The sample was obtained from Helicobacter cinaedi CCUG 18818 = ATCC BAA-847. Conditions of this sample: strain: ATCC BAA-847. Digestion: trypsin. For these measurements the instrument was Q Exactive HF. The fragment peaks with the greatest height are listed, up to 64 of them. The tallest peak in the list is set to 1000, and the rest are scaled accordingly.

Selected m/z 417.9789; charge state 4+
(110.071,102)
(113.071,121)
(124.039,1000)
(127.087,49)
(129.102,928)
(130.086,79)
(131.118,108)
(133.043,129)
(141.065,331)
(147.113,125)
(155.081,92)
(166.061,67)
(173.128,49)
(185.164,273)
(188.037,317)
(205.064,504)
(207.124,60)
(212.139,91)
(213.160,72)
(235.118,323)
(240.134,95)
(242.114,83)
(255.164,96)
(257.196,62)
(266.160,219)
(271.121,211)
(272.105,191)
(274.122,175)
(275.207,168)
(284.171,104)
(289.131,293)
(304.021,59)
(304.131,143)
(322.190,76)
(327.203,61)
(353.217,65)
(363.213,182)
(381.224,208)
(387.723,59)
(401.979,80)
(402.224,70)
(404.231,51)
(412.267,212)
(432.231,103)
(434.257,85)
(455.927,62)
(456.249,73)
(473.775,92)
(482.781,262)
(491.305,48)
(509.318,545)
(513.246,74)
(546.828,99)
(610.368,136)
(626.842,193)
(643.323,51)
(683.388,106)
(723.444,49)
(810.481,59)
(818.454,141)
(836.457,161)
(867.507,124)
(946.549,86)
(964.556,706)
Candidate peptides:
1. GM[+15.9949]VLC[+57.0215]KPGSITPHKK, 99%
Precursor mass error: +0.8 ppm | Share of listed intensity explained: 56% | Cleavages seen: 13 of 14 | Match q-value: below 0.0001 | From protein: Elongation factor Tu (tuf, A0AAI8QHM7) | Protein's organism: Helicobacter cinaedi | Neutral mass: 1667.886 Da
Assignments:
110.07: imm. H
129.10: y1-H2O
130.09: y1-NH3
133.04: imm. C(cam)
141.07: b2-CH4SO
147.11: y1
205.06: b2
240.13: b3-CH4SO
242.11: internal-PGS
255.16: y4++
257.20: y2-H2O
275.21: y2
304.13: b3
322.19: y9+++
353.22: b4-CH4SO
363.21: internal-PHK
401.98: parent-CH4SO++++
412.27: y3
434.26: y8++
455.93: y12+++
473.78: y9-H2O++
482.78: y9++
491.31: y4-H2O
509.32: y4
513.25: b5-CH4SO
546.83: y10++
610.37: y5
626.84: y11++
683.39: y12++
723.44: y6
810.48: y7
867.51: y8
946.55: y9-H2O
964.56: y9